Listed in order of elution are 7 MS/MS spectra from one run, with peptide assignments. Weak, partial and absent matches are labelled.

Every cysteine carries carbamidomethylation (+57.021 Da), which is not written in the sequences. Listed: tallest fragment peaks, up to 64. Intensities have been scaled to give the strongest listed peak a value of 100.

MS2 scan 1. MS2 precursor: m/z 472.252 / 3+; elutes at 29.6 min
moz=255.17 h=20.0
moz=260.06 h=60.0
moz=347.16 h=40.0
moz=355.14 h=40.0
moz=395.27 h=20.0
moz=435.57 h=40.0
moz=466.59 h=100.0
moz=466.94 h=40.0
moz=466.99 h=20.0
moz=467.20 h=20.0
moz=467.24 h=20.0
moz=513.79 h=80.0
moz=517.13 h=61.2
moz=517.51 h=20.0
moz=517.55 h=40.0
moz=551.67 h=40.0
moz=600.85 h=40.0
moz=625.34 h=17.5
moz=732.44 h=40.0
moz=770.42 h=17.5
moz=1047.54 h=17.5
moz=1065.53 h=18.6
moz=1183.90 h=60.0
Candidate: VDPAVGSPRM[Oxidation]ELK [90%]
Theoretical neutral mass: 1413.7286 Da; Explained intensity: 44%
Annotation:
- 466.59: precursor-H2O+++
- 513.79: b10++
- 517.13: y9++
- 260.06: y2
- 600.85: y11++
- 395.27: y6++
- 467.20: y8++

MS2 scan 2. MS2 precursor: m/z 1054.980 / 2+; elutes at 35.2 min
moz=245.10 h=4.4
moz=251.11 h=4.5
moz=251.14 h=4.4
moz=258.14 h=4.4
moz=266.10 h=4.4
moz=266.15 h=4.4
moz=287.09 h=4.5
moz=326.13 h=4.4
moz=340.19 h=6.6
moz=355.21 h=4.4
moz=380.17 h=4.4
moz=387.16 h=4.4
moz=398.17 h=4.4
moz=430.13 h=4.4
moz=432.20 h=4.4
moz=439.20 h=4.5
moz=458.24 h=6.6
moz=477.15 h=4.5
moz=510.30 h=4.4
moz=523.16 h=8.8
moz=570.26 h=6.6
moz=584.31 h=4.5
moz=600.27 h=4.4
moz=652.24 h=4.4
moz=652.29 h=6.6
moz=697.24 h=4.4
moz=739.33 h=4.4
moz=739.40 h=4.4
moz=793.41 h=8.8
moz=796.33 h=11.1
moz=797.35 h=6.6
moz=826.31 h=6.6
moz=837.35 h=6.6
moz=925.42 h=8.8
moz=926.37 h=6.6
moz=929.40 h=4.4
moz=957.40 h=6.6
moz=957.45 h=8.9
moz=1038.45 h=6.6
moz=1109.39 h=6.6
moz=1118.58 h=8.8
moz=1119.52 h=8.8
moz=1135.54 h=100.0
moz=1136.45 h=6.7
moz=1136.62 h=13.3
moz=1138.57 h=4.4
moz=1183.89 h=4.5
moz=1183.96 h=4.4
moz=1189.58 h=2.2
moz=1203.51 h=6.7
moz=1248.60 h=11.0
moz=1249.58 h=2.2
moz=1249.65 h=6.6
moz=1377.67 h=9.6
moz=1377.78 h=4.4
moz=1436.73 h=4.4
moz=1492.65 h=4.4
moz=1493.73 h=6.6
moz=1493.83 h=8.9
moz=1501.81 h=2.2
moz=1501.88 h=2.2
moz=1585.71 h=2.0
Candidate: YGNGPQDELPLEGQGDYTR [99%]
Theoretical neutral mass: 2107.9447 Da; Explained intensity: 47%
Annotation:
- 1135.54: y10
- 796.33: y7
- 1248.60: y11
- 1377.67: y12
- 957.45: b9-NH3
- 925.42: y8
- 1118.58: y10-NH3
- 1136.45: y10 13C
- 1038.45: y9
- 797.35: y7 13C
- 926.37: y8 13C
- 439.20: y3
- 739.33: y6
- 258.14: y2-H2O
- 600.27: b6-NH3
- 1492.65: y13
- 1249.58: y11 13C

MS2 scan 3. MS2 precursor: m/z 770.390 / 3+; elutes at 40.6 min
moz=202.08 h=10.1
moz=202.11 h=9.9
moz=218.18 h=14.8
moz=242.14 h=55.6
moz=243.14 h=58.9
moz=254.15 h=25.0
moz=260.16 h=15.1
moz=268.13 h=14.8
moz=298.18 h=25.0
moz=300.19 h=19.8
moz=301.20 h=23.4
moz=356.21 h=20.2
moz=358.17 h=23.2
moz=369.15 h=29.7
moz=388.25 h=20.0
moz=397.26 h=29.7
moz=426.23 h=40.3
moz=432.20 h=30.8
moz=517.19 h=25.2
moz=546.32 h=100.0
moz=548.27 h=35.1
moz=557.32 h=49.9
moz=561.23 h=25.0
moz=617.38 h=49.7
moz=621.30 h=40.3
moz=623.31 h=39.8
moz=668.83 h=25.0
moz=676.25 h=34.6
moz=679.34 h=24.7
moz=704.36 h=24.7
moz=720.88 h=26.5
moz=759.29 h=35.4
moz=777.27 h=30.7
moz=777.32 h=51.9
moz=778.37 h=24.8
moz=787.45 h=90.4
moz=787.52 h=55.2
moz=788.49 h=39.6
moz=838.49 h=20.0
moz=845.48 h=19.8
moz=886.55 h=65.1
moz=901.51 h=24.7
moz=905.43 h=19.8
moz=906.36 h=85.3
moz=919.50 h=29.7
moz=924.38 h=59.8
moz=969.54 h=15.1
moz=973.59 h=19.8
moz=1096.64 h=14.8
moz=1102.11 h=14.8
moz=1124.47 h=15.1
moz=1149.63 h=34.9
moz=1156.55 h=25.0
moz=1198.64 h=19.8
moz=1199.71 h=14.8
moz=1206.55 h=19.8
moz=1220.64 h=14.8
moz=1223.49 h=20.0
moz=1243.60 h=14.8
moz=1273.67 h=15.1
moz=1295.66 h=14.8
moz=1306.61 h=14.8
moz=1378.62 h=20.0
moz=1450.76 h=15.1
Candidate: KGWINHGIKGPESIADHMYR [45%]
Annotation:
- 546.32: b10++
- 787.45: y14++
- 906.36: b8
- 243.14: b4++
- 426.23: y11+++
- 759.29: y13++ or b14++
- 561.23: y9++
- 704.36: y5-NH3
- 300.19: b5++
- 905.43: y7
- 969.54: y17++

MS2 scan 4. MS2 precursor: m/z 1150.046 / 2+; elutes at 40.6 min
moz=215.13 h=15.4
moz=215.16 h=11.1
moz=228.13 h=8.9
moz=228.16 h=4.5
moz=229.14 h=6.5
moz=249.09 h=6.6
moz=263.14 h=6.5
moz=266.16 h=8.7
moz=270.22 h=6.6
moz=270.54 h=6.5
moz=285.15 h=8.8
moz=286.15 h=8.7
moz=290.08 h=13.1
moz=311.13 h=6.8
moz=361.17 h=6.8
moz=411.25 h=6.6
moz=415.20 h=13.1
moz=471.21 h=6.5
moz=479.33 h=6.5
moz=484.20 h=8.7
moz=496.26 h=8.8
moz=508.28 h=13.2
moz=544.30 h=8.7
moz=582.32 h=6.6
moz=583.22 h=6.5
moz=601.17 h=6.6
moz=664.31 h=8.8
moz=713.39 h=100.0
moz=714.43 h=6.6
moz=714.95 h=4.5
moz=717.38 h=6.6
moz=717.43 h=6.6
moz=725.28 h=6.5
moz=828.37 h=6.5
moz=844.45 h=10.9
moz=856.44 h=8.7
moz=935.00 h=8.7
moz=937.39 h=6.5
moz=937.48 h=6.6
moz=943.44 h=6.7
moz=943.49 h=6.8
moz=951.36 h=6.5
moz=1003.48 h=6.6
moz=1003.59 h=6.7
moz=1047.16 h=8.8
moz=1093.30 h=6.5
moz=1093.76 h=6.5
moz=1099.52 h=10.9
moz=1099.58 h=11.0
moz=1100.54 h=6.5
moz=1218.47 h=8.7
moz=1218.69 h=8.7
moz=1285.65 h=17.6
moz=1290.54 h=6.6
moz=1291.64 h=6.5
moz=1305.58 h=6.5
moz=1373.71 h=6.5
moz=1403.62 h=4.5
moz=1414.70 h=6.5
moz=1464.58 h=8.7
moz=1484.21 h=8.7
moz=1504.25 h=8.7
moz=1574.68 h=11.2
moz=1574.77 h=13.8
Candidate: TIFYSLCEWGVDDPALWAR [99%]
Theoretical neutral mass: 2298.0779 Da; Explained intensity: 40%
Annotation:
- 713.39: y6
- 1285.65: y11
- 215.13: b2
- 1574.77: y13
- 508.28: b4-NH3
- 415.20: y3-NH3
- 1099.58: y10
- 844.45: y14++
- 228.13: y2-H2O
- 943.49: y8
- 714.43: y6 13C
- 725.28: b6
- 828.37: y7
- 1100.54: y10 13C
- 1414.70: y12

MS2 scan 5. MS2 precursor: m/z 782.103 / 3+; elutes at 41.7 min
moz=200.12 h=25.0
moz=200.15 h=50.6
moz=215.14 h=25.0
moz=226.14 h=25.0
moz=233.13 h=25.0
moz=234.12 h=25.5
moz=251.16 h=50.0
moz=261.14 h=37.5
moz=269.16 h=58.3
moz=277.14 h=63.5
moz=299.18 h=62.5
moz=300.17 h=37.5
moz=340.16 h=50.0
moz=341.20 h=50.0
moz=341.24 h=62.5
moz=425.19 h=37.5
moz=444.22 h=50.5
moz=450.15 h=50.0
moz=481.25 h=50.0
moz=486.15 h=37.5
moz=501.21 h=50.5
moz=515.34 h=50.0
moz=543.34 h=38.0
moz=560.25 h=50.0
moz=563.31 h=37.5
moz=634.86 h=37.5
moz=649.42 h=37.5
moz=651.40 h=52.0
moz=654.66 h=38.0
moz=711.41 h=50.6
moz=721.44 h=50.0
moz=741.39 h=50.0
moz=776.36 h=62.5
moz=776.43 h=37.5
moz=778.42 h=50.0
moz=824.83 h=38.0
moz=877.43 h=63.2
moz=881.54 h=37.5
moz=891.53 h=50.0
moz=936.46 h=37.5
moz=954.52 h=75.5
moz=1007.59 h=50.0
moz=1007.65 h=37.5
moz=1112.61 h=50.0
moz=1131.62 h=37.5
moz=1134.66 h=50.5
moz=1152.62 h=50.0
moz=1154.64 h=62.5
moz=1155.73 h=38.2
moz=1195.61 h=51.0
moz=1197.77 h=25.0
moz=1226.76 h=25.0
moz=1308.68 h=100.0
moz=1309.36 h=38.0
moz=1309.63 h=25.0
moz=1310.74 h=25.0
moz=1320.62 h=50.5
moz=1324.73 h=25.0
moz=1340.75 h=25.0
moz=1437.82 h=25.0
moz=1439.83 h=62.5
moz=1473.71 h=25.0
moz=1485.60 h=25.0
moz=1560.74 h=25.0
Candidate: not identified

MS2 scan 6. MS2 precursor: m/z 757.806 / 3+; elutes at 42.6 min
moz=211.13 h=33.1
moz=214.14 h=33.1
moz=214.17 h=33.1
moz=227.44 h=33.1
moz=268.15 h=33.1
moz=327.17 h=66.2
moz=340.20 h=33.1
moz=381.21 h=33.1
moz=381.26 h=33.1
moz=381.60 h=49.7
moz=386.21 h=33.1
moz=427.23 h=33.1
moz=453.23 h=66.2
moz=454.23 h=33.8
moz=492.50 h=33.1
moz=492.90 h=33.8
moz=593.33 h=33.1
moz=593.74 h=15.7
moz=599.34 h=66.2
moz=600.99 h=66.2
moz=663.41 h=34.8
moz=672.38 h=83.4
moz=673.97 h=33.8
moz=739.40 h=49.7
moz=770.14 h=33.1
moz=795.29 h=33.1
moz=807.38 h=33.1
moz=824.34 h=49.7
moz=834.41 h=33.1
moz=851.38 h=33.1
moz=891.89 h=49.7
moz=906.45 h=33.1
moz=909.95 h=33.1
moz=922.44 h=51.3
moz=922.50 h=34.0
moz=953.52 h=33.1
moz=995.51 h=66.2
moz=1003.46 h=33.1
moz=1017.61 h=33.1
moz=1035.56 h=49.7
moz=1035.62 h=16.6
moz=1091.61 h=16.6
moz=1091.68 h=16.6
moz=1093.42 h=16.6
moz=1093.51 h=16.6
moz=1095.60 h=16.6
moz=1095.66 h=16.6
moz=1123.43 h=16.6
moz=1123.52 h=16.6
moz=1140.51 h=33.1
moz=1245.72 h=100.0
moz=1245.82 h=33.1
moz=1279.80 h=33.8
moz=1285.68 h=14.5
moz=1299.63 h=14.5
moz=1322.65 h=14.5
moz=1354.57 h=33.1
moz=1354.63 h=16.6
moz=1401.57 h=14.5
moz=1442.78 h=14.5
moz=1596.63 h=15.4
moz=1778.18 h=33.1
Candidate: unassigned

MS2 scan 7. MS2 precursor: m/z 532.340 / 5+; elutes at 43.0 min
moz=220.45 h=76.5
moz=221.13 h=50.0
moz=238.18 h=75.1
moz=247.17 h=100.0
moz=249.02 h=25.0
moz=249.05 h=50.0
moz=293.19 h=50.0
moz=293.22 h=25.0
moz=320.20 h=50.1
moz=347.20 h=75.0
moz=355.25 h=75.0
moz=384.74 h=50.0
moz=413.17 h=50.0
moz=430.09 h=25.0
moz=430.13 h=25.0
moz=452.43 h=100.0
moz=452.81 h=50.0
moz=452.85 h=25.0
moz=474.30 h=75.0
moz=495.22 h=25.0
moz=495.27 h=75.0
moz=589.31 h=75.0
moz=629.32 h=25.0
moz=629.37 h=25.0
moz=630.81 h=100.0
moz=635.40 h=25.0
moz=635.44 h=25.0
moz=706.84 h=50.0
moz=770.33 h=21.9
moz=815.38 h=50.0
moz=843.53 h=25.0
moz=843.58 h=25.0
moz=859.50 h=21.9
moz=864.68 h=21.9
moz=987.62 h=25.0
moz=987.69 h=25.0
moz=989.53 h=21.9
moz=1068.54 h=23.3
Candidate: not identified

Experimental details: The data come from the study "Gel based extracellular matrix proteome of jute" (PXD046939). The sample is from Corchorus olitorius. Experimental condition: strain: O-4; material: seedling. Protease: trypsin. MS/MS acquired on TripleTOF 6600. Expect fragment mass errors of up to 0.5 m/z.